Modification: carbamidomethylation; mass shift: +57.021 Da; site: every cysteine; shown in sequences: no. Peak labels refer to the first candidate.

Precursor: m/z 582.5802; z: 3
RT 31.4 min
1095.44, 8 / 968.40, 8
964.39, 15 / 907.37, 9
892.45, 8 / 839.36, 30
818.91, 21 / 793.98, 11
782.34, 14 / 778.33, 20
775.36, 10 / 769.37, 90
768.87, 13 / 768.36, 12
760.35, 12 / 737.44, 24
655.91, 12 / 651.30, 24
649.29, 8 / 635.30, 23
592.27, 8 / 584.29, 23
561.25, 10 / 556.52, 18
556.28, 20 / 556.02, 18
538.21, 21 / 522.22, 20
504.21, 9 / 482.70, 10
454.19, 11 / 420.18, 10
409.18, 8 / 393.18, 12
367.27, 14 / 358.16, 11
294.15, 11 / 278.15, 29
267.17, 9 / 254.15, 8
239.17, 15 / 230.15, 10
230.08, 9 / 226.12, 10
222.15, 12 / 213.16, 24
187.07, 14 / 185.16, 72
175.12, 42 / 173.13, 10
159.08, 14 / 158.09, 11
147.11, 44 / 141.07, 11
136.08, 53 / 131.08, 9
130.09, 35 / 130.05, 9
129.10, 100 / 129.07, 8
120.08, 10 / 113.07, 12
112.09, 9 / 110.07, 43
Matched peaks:
147.11	y(1)
278.15	y(2)
393.18	y(3)
522.22	y(4)
635.30	y(5)
782.34	y(6)
839.36	y(7)
420.18	y(7)^2
968.40	y(8)
230.08	b(2)
592.27	b(5)
649.29	b(6)
778.33	b(7)
907.37	b(8)
454.19	b(8)^2
964.39	b(9)
482.70	b(9)^2
129.10	y(1)-H2O
130.09	y(1)-NH3
775.36	y(7)-CH4SO
504.21	b(4)-NH3
561.25	parent-CH4SO^3
358.16	internal IED
136.08	immonium Y
Possible peptides:
- NDKYAGEEGM(ox)IEDMK (prob. 75%)
- NDKYAGEEGMIEDM(ox)K (prob. 25%)
Protein match: Protein polybromo-1 (PBRM1, Q86U86)
Location: 577-591
Protein's organism: Homo sapiens
Measured neutral mass: 1744.719 Da

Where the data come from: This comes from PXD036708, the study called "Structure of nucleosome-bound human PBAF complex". Sample species: Homo sapiens. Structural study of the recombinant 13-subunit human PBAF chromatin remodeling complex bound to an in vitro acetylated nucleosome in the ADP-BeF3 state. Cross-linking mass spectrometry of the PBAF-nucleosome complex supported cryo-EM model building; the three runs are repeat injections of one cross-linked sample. Sample details: strain: Expi293F; material: purified recombinant PBAF complex bound to acetylated nucleosome; treatment: DSS cross-linking with ADP-BeF3. Digested with trypsin. Recorded with HCD fragmentation (instrument: Q Exactive).